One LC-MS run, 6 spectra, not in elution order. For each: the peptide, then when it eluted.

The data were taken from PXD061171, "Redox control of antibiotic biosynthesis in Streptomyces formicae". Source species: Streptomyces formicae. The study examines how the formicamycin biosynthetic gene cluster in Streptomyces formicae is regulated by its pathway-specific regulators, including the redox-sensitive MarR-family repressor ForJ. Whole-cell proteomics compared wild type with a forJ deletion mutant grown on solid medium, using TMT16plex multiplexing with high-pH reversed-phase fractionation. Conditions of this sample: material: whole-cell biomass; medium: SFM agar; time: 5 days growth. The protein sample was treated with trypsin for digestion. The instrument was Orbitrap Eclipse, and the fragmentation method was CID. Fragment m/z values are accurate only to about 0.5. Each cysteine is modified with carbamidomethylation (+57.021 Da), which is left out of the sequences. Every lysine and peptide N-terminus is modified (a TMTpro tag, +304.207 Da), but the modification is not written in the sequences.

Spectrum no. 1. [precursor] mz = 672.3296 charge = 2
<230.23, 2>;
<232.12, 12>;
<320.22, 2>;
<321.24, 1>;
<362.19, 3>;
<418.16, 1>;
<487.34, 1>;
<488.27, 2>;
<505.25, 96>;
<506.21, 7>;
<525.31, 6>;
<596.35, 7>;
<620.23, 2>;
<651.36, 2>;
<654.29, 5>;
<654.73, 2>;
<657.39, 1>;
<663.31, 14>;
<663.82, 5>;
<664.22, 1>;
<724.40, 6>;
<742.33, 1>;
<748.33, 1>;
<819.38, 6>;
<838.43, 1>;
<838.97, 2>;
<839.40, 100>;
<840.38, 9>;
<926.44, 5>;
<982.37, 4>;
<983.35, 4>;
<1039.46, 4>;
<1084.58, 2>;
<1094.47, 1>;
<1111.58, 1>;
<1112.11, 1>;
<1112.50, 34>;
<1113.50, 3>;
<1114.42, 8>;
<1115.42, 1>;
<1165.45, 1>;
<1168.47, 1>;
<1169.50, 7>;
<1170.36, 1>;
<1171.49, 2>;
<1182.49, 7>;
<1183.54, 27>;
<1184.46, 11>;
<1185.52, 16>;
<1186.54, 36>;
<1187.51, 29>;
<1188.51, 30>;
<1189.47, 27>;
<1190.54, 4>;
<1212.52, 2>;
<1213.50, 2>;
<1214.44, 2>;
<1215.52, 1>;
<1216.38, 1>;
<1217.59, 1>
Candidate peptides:
1. GYAQDSGEGR - 99%
Annotated peaks:
<230.23, 2> [unassigned];
<232.12, 12> [y2];
<320.22, 2> [unassigned];
<321.24, 1> [unassigned];
<362.19, 3> [b1];
<418.16, 1> [y4];
<487.34, 1> [unassigned];
<488.27, 2> [unassigned];
<505.25, 96> [y5];
<506.21, 7> [y5 isotope];
<525.31, 6> [b2];
<596.35, 7> [b3];
<620.23, 2> [y6];
<651.36, 2> [unassigned];
<654.29, 5> [unassigned];
<654.73, 2> [unassigned];
<657.39, 1> [unassigned];
<663.31, 14> [p-H2O^2+];
<663.82, 5> [unassigned];
<664.22, 1> [unassigned];
<724.40, 6> [b4];
<742.33, 1> [unassigned];
<748.33, 1> [unassigned];
<819.38, 6> [y8];
<838.43, 1> [unassigned];
<838.97, 2> [unassigned];
<839.40, 100> [b5];
<840.38, 9> [b5 isotope];
<926.44, 5> [b6];
<982.37, 4> [y9];
<983.35, 4> [unassigned];
<1039.46, 4> [unassigned];
<1084.58, 2> [unassigned];
<1094.47, 1> [unassigned];
<1111.58, 1> [unassigned];
<1112.11, 1> [unassigned];
<1112.50, 34> [b8];
<1113.50, 3> [b8 isotope];
<1114.42, 8> [unassigned];
<1115.42, 1> [unassigned];
<1165.45, 1> [unassigned];
<1168.47, 1> [unassigned];
<1169.50, 7> [b9];
<1170.36, 1> [b9 isotope];
<1171.49, 2> [unassigned];
<1182.49, 7> [unassigned];
<1183.54, 27> [unassigned];
<1184.46, 11> [unassigned];
<1185.52, 16> [unassigned];
<1186.54, 36> [unassigned];
<1187.51, 29> [unassigned];
<1188.51, 30> [unassigned];
<1189.47, 27> [unassigned];
<1190.54, 4> [unassigned];
<1212.52, 2> [unassigned];
<1213.50, 2> [unassigned];
<1214.44, 2> [unassigned];
<1215.52, 1> [unassigned];
<1216.38, 1> [unassigned];
<1217.59, 1> [unassigned]
Recorded at 31.7 min

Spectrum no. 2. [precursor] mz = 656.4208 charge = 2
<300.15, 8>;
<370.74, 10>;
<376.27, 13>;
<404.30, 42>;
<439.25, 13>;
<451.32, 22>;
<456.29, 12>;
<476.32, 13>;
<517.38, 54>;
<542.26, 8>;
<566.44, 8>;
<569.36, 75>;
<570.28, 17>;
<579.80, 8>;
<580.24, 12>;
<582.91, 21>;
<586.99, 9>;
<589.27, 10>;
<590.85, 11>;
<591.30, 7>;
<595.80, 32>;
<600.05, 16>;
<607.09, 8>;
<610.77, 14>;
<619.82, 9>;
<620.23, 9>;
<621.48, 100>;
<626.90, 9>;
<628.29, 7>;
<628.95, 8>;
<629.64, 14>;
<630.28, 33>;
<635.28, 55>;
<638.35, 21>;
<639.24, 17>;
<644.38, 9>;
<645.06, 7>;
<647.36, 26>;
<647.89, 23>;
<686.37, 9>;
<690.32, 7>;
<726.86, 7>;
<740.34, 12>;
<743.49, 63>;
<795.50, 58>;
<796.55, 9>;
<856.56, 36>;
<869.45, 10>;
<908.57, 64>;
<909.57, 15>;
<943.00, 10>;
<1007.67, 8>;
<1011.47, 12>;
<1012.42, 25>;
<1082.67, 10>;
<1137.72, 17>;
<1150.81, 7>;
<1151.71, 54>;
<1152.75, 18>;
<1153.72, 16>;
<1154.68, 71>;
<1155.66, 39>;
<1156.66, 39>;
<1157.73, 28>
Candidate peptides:
1. VLPELPALR - 99%
Annotated peaks:
<300.15, 8> [unassigned];
<370.74, 10> [unassigned];
<376.27, 13> [a1];
<404.30, 42> [b1];
<439.25, 13> [y4-NH3];
<451.32, 22> [unassigned];
<456.29, 12> [y4];
<476.32, 13> [unassigned];
<517.38, 54> [b2];
<542.26, 8> [unassigned];
<566.44, 8> [unassigned];
<569.36, 75> [y5];
<570.28, 17> [y5 isotope];
<579.80, 8> [unassigned];
<580.24, 12> [unassigned];
<582.91, 21> [unassigned];
<586.99, 9> [unassigned];
<589.27, 10> [unassigned];
<590.85, 11> [unassigned];
<591.30, 7> [unassigned];
<595.80, 32> [unassigned];
<600.05, 16> [unassigned];
<607.09, 8> [unassigned];
<610.77, 14> [unassigned];
<619.82, 9> [unassigned];
<620.23, 9> [unassigned];
<621.48, 100> [unassigned];
<626.90, 9> [unassigned];
<628.29, 7> [unassigned];
<628.95, 8> [unassigned];
<629.64, 14> [unassigned];
<630.28, 33> [unassigned];
<635.28, 55> [unassigned];
<638.35, 21> [unassigned];
<639.24, 17> [unassigned];
<644.38, 9> [unassigned];
<645.06, 7> [unassigned];
<647.36, 26> [p-H2O^2+];
<647.89, 23> [unassigned];
<686.37, 9> [unassigned];
<690.32, 7> [unassigned];
<726.86, 7> [unassigned];
<740.34, 12> [unassigned];
<743.49, 63> [b4];
<795.50, 58> [y7];
<796.55, 9> [y7 isotope];
<856.56, 36> [b5];
<869.45, 10> [unassigned];
<908.57, 64> [y8];
<909.57, 15> [y8 isotope];
<943.00, 10> [unassigned];
<1007.67, 8> [unassigned];
<1011.47, 12> [unassigned];
<1012.42, 25> [unassigned];
<1082.67, 10> [unassigned];
<1137.72, 17> [b8];
<1150.81, 7> [unassigned];
<1151.71, 54> [unassigned];
<1152.75, 18> [unassigned];
<1153.72, 16> [unassigned];
<1154.68, 71> [unassigned];
<1155.66, 39> [unassigned];
<1156.66, 39> [unassigned];
<1157.73, 28> [unassigned]
Recorded at 88.1 min

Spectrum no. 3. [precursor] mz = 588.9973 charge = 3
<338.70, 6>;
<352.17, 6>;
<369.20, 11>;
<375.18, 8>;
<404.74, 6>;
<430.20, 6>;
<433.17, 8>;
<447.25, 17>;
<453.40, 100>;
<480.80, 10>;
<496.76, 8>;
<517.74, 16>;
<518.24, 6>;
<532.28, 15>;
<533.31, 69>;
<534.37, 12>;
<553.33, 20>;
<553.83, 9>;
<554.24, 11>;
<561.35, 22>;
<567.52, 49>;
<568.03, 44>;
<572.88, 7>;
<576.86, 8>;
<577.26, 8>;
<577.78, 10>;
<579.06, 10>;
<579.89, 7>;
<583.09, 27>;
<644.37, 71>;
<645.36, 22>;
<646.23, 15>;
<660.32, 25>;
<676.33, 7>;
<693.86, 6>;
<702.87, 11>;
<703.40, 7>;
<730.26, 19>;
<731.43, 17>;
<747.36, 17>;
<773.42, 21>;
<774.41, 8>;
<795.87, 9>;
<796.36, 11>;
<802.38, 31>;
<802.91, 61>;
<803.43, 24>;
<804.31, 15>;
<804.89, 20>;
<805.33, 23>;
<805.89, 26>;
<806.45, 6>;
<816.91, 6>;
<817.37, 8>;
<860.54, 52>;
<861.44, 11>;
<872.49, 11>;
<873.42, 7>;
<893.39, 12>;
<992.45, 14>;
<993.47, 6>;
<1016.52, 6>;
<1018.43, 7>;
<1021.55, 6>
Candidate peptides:
1. RLESDEAVSLVSR - 99%
Annotated peaks:
<338.70, 6> [unassigned];
<352.17, 6> [b3^2+];
<369.20, 11> [unassigned];
<375.18, 8> [unassigned];
<404.74, 6> [unassigned];
<430.20, 6> [unassigned];
<433.17, 8> [unassigned];
<447.25, 17> [unassigned];
<453.40, 100> [b5^2+];
<480.80, 10> [unassigned];
<496.76, 8> [unassigned];
<517.74, 16> [b6^2+];
<518.24, 6> [unassigned];
<532.28, 15> [unassigned];
<533.31, 69> [unassigned];
<534.37, 12> [unassigned];
<553.33, 20> [b7^2+];
<553.83, 9> [unassigned];
<554.24, 11> [unassigned];
<561.35, 22> [y5];
<567.52, 49> [unassigned];
<568.03, 44> [unassigned];
<572.88, 7> [unassigned];
<576.86, 8> [unassigned];
<577.26, 8> [unassigned];
<577.78, 10> [unassigned];
<579.06, 10> [unassigned];
<579.89, 7> [unassigned];
<583.09, 27> [p-H2O^3+];
<644.37, 71> [unassigned];
<645.36, 22> [unassigned];
<646.23, 15> [unassigned];
<660.32, 25> [y6];
<676.33, 7> [unassigned];
<693.86, 6> [b10-H2O^2+];
<702.87, 11> [b10^2+];
<703.40, 7> [b3];
<730.26, 19> [unassigned];
<731.43, 17> [unassigned];
<747.36, 17> [unassigned];
<773.42, 21> [b4-NH3];
<774.41, 8> [b4-NH3 isotope];
<795.87, 9> [unassigned];
<796.36, 11> [b12^2+];
<802.38, 31> [unassigned];
<802.91, 61> [unassigned];
<803.43, 24> [unassigned];
<804.31, 15> [unassigned];
<804.89, 20> [unassigned];
<805.33, 23> [unassigned];
<805.89, 26> [unassigned];
<806.45, 6> [unassigned];
<816.91, 6> [unassigned];
<817.37, 8> [unassigned];
<860.54, 52> [y8];
<861.44, 11> [y8 isotope];
<872.49, 11> [unassigned];
<873.42, 7> [unassigned];
<893.39, 12> [unassigned];
<992.45, 14> [unassigned];
<993.47, 6> [unassigned];
<1016.52, 6> [b6-H2O];
<1018.43, 7> [unassigned];
<1021.55, 6> [unassigned]
Recorded at 59.3 min

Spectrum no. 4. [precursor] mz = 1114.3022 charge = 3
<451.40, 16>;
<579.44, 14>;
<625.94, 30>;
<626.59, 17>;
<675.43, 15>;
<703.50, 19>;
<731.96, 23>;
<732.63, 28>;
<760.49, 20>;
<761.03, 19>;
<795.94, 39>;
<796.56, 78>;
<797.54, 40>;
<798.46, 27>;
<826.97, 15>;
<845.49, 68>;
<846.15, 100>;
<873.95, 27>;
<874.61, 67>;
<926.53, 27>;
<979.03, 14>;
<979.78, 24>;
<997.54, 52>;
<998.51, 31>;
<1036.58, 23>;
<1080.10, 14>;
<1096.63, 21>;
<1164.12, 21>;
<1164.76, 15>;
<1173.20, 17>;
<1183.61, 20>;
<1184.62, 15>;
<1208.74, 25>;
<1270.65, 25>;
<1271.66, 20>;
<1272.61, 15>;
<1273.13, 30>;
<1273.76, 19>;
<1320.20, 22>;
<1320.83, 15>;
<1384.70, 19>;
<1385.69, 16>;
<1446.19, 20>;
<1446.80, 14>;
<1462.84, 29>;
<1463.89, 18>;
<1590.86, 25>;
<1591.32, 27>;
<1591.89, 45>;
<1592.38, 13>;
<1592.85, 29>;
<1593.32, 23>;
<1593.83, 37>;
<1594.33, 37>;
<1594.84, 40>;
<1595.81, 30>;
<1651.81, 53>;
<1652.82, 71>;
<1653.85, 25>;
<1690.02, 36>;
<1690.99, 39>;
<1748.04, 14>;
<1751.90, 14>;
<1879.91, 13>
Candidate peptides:
1. LVADKDVLGAVGPLNSSVAESMQK - 99%
Annotated peaks:
<451.40, 16> [y1];
<579.44, 14> [y2];
<625.94, 30> [b6^2+];
<626.59, 17> [unassigned];
<675.43, 15> [b7^2+ or a4];
<703.50, 19> [b4];
<731.96, 23> [b8^2+];
<732.63, 28> [unassigned];
<760.49, 20> [b9^2+];
<761.03, 19> [unassigned];
<795.94, 39> [b10^2+];
<796.56, 78> [unassigned];
<797.54, 40> [unassigned];
<798.46, 27> [unassigned];
<826.97, 15> [unassigned];
<845.49, 68> [b11^2+];
<846.15, 100> [unassigned];
<873.95, 27> [b12^2+];
<874.61, 67> [unassigned];
<926.53, 27> [y5];
<979.03, 14> [b14^2+];
<979.78, 24> [unassigned];
<997.54, 52> [y6];
<998.51, 31> [y6 isotope];
<1036.58, 23> [b15^2+];
<1080.10, 14> [b16^2+];
<1096.63, 21> [y7];
<1164.12, 21> [unassigned];
<1164.76, 15> [unassigned];
<1173.20, 17> [unassigned];
<1183.61, 20> [y8];
<1184.62, 15> [y8 isotope];
<1208.74, 25> [unassigned];
<1270.65, 25> [y9];
<1271.66, 20> [y9 isotope];
<1272.61, 15> [unassigned];
<1273.13, 30> [b20^2+];
<1273.76, 19> [unassigned];
<1320.20, 22> [y20^2+];
<1320.83, 15> [unassigned];
<1384.70, 19> [y10];
<1385.69, 16> [y10 isotope];
<1446.19, 20> [b23^2+];
<1446.80, 14> [unassigned];
<1462.84, 29> [unassigned];
<1463.89, 18> [unassigned];
<1590.86, 25> [b10];
<1591.32, 27> [unassigned];
<1591.89, 45> [unassigned];
<1592.38, 13> [unassigned];
<1592.85, 29> [unassigned];
<1593.32, 23> [unassigned];
<1593.83, 37> [unassigned];
<1594.33, 37> [unassigned];
<1594.84, 40> [y12];
<1595.81, 30> [y12 isotope];
<1651.81, 53> [y13];
<1652.82, 71> [unassigned];
<1653.85, 25> [unassigned];
<1690.02, 36> [b11];
<1690.99, 39> [b11 isotope];
<1748.04, 14> [unassigned];
<1751.90, 14> [unassigned];
<1879.91, 13> [unassigned]
Recorded at 88.8 min

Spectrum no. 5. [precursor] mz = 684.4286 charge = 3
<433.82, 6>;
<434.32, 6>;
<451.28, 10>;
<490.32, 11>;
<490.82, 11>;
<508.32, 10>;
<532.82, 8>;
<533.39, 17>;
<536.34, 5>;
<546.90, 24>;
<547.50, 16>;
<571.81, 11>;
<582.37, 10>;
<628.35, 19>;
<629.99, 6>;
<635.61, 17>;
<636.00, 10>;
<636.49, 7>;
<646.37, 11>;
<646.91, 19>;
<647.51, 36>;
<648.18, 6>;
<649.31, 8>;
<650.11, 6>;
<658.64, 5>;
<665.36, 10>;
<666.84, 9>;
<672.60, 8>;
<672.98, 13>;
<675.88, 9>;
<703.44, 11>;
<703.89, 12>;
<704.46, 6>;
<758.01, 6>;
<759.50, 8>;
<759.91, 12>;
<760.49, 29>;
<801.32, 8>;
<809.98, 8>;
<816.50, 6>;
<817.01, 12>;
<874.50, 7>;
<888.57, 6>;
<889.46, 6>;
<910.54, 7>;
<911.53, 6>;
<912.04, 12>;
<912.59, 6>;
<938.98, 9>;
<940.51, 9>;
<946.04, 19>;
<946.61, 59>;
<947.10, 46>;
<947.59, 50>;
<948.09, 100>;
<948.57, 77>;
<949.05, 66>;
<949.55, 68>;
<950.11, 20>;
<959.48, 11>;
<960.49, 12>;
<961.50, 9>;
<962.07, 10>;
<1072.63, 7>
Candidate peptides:
1. EKLLAEILISASR - 99%
Annotated peaks:
<433.82, 6> [b2^2+];
<434.32, 6> [b1];
<451.28, 10> [unassigned];
<490.32, 11> [b3^2+];
<490.82, 11> [unassigned];
<508.32, 10> [unassigned];
<532.82, 8> [unassigned];
<533.39, 17> [y5];
<536.34, 5> [unassigned];
<546.90, 24> [b4^2+];
<547.50, 16> [unassigned];
<571.81, 11> [unassigned];
<582.37, 10> [b5^2+];
<628.35, 19> [unassigned];
<629.99, 6> [unassigned];
<635.61, 17> [unassigned];
<636.00, 10> [unassigned];
<636.49, 7> [unassigned];
<646.37, 11> [y6];
<646.91, 19> [b6^2+];
<647.51, 36> [unassigned];
<648.18, 6> [unassigned];
<649.31, 8> [unassigned];
<650.11, 6> [unassigned];
<658.64, 5> [unassigned];
<665.36, 10> [unassigned];
<666.84, 9> [unassigned];
<672.60, 8> [unassigned];
<672.98, 13> [unassigned];
<675.88, 9> [unassigned];
<703.44, 11> [unassigned];
<703.89, 12> [b7^2+];
<704.46, 6> [unassigned];
<758.01, 6> [unassigned];
<759.50, 8> [y7];
<759.91, 12> [unassigned];
<760.49, 29> [b8^2+];
<801.32, 8> [unassigned];
<809.98, 8> [unassigned];
<816.50, 6> [unassigned];
<817.01, 12> [b9^2+];
<874.50, 7> [unassigned];
<888.57, 6> [y8];
<889.46, 6> [unassigned];
<910.54, 7> [unassigned];
<911.53, 6> [unassigned];
<912.04, 12> [unassigned];
<912.59, 6> [unassigned];
<938.98, 9> [unassigned];
<940.51, 9> [unassigned];
<946.04, 19> [unassigned];
<946.61, 59> [unassigned];
<947.10, 46> [unassigned];
<947.59, 50> [unassigned];
<948.09, 100> [unassigned];
<948.57, 77> [unassigned];
<949.05, 66> [unassigned];
<949.55, 68> [unassigned];
<950.11, 20> [unassigned];
<959.48, 11> [y9];
<960.49, 12> [unassigned];
<961.50, 9> [unassigned];
<962.07, 10> [unassigned];
<1072.63, 7> [y10]
Recorded at 98.8 min

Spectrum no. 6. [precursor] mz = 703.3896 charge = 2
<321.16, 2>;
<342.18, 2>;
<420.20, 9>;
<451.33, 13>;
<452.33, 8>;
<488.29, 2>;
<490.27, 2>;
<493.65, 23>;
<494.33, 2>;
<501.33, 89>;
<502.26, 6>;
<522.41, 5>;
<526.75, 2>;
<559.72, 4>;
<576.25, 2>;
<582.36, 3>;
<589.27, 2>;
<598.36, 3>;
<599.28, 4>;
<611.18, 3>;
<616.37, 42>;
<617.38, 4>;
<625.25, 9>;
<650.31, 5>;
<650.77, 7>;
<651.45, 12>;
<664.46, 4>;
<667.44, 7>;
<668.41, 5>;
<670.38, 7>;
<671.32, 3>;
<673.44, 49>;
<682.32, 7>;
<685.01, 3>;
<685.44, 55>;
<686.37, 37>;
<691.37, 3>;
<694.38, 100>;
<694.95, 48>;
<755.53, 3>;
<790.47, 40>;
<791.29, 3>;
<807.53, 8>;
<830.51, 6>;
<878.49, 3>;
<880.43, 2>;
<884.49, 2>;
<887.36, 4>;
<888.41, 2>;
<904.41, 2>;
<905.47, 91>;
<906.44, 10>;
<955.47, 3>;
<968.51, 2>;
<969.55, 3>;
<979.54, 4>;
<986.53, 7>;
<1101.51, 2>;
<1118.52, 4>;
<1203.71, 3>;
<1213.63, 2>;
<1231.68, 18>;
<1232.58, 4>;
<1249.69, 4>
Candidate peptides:
1. DRVDDAAALR - 99%
Annotated peaks:
<321.16, 2> [unassigned];
<342.18, 2> [y3-NH3];
<420.20, 9> [b1];
<451.33, 13> [unassigned];
<452.33, 8> [unassigned];
<488.29, 2> [unassigned];
<490.27, 2> [unassigned];
<493.65, 23> [y9^2+];
<494.33, 2> [unassigned];
<501.33, 89> [y5];
<502.26, 6> [y5 isotope];
<522.41, 5> [unassigned];
<526.75, 2> [unassigned];
<559.72, 4> [unassigned];
<576.25, 2> [unassigned];
<582.36, 3> [unassigned];
<589.27, 2> [unassigned];
<598.36, 3> [y6-H2O];
<599.28, 4> [y6-NH3];
<611.18, 3> [unassigned];
<616.37, 42> [y6];
<617.38, 4> [y6 isotope];
<625.25, 9> [unassigned];
<650.31, 5> [unassigned];
<650.77, 7> [unassigned];
<651.45, 12> [unassigned];
<664.46, 4> [unassigned];
<667.44, 7> [unassigned];
<668.41, 5> [unassigned];
<670.38, 7> [unassigned];
<671.32, 3> [unassigned];
<673.44, 49> [unassigned];
<682.32, 7> [unassigned];
<685.01, 3> [unassigned];
<685.44, 55> [unassigned];
<686.37, 37> [unassigned];
<691.37, 3> [unassigned];
<694.38, 100> [p-H2O^2+];
<694.95, 48> [unassigned];
<755.53, 3> [unassigned];
<790.47, 40> [b4];
<791.29, 3> [b4 isotope];
<807.53, 8> [unassigned];
<830.51, 6> [y8];
<878.49, 3> [unassigned];
<880.43, 2> [unassigned];
<884.49, 2> [unassigned];
<887.36, 4> [unassigned];
<888.41, 2> [unassigned];
<904.41, 2> [unassigned];
<905.47, 91> [b5];
<906.44, 10> [b5 isotope];
<955.47, 3> [unassigned];
<968.51, 2> [y9-H2O];
<969.55, 3> [y9-NH3];
<979.54, 4> [unassigned];
<986.53, 7> [y9];
<1101.51, 2> [b8-NH3];
<1118.52, 4> [b8];
<1203.71, 3> [a9];
<1213.63, 2> [b9-H2O];
<1231.68, 18> [b9];
<1232.58, 4> [b9 isotope];
<1249.69, 4> [unassigned]
Recorded at 41.8 min